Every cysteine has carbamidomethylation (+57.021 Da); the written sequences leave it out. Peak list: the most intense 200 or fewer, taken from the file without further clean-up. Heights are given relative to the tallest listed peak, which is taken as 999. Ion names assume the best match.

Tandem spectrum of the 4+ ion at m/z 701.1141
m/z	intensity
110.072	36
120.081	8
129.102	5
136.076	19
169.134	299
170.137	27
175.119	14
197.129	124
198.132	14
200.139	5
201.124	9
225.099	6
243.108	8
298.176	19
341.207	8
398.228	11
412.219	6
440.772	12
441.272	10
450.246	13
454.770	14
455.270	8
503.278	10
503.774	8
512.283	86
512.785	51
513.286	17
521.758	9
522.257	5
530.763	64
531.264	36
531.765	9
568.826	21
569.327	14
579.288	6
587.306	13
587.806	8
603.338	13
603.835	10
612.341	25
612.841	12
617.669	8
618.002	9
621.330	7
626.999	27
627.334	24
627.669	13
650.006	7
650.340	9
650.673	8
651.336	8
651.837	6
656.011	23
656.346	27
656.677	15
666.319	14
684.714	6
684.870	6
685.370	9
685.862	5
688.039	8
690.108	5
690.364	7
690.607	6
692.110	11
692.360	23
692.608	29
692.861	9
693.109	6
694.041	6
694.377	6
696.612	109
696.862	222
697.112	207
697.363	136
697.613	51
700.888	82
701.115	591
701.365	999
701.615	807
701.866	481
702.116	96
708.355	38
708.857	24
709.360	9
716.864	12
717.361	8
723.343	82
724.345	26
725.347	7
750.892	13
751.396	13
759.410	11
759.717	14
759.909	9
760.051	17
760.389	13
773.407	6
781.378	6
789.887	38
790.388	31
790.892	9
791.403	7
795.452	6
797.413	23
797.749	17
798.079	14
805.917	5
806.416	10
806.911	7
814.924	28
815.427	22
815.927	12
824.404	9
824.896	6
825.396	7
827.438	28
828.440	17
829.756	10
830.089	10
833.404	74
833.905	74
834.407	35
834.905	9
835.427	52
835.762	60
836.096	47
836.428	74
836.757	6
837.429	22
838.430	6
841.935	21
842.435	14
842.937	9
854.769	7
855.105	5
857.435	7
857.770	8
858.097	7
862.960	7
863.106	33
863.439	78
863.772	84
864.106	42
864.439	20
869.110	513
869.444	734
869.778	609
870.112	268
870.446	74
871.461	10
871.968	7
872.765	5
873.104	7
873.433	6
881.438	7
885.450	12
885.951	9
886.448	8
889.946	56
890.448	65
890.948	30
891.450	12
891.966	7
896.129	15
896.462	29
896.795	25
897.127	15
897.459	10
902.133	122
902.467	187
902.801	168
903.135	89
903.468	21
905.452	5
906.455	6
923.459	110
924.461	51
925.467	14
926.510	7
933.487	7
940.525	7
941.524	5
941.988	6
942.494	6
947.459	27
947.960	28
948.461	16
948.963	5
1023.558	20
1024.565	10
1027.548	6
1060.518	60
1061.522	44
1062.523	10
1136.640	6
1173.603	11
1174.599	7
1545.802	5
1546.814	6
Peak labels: p⁴⁺ isotope (701.365); p⁴⁺ 2nd isotope (701.615); y22³⁺ isotope (869.444); y22³⁺ 2nd isotope (869.778); p⁴⁺ (701.115); y22³⁺ (869.110); p⁴⁺ 3rd isotope (701.866); a2 (169.134); y22³⁺ 3rd isotope (870.112); p-NH3⁴⁺ (696.862); p-NH3⁴⁺ isotope (697.112); y23³⁺ isotope (902.467); y23³⁺ 2nd isotope (902.801); p-NH3⁴⁺ 2nd isotope (697.363); b2 (197.129); y23³⁺ (902.133); y8 (923.459); p-H2O⁴⁺ (696.612); y23³⁺ 3rd isotope (903.135); b9²⁺ (512.283); y6 (723.343); y14²⁺ isotope (833.905); y21³⁺ 3rd isotope (836.428); y14²⁺ (833.404); y15²⁺ isotope (890.448); y9²⁺ (530.763); y9 (1060.518); y21³⁺ isotope (835.762); y15²⁺ (889.946); y21³⁺ (835.427); y8 isotope (924.461); b9²⁺ isotope (512.785); p-NH3⁴⁺ 3rd isotope (697.613); y21³⁺ 2nd isotope (836.096); y9 isotope (1061.522); y13²⁺ (789.887); y12²⁺ (708.355); imm. H (110.072); y9²⁺ isotope (531.264); y14²⁺ 2nd isotope (834.407); y13²⁺ isotope (790.388); y15²⁺ 2nd isotope (890.948); b14²⁺ (814.924); y16²⁺ isotope (947.960); a2 isotope (170.137); y16²⁺ (947.459); b17³⁺ isotope (656.346); b16³⁺ (626.999); y6 isotope (724.345); b11²⁺ (612.341); b16³⁺ isotope (627.334); y12²⁺ isotope (708.857); y20³⁺ (797.413); b17³⁺ (656.011); b14²⁺ isotope (815.427); b10²⁺ (568.826); b9 (1023.558); imm. Y (136.076); b3 (298.176); b9²⁺ 2nd isotope (513.286); y20³⁺ isotope (797.749); y19³⁺ isotope (760.051); y16²⁺ 2nd isotope (948.461); b17³⁺ 2nd isotope (656.677); y5 (666.319); y20³⁺ 2nd isotope (798.079); y8 2nd isotope (925.467); y1 (175.119); b2 isotope (198.132); y19³⁺ (759.717); b10²⁺ isotope (569.327); b8²⁺ (454.770); b13²⁺ isotope (751.396); b11-H2O²⁺ (603.338); y3 (450.246); b16³⁺ 2nd isotope (627.669); b13²⁺ (750.892); y19³⁺ 2nd isotope (760.389); y10²⁺ (587.306); b14²⁺ 2nd isotope (815.927); b11²⁺ isotope (612.841); y15²⁺ 3rd isotope (891.450); b7²⁺ (398.228); y10 (1173.603); y9 2nd isotope (1062.523); b15²⁺ (871.461); b9 isotope (1024.565); b9-H2O²⁺ (503.278); b11-H2O²⁺ isotope (603.835); b14-NH3²⁺ (806.416); b12-H2O²⁺ isotope (685.370); y13²⁺ 2nd isotope (790.892); y9-H2O²⁺ (521.758); y14²⁺ 3rd isotope (834.905); y12²⁺ 2nd isotope (709.360); y9²⁺ 2nd isotope (531.765); y14-H2O²⁺ (824.404); int(VT) (201.124); imm. F (120.081); b8²⁺ isotope (455.270); b6²⁺ (341.207); int(NQ) (243.108); y10²⁺ isotope (587.806); y15-NH3²⁺ (881.438); b15²⁺ isotope (871.968); y6 2nd isotope (725.347); b15-NH3²⁺ (862.960); b14-NH3²⁺ isotope (806.911); y10 isotope (1174.599); b10 (1136.640); int(HS) (225.099); b12-H2O²⁺ (684.870); y4 (579.288); y13-NH3²⁺ (781.378); b7 (795.452); b4 (412.219); y8-H2O (905.452); y16²⁺ 3rd isotope (948.963); y9-H2O²⁺ isotope (522.257); b14-H2O²⁺ (805.917)
Peptide: PVTNLRNLDLSYNQLHSLGSEQFR
Probability correct: 0.99
Runners-up: n/a
PTMs: none
Precursor error: +0.6 ppm
Bond coverage: 22 of 23
Precursor neutral mass: 2800.427 Da

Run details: Experimental condition: run type: standard. Which fragmentation method? HCD. Material: synthetic peptides.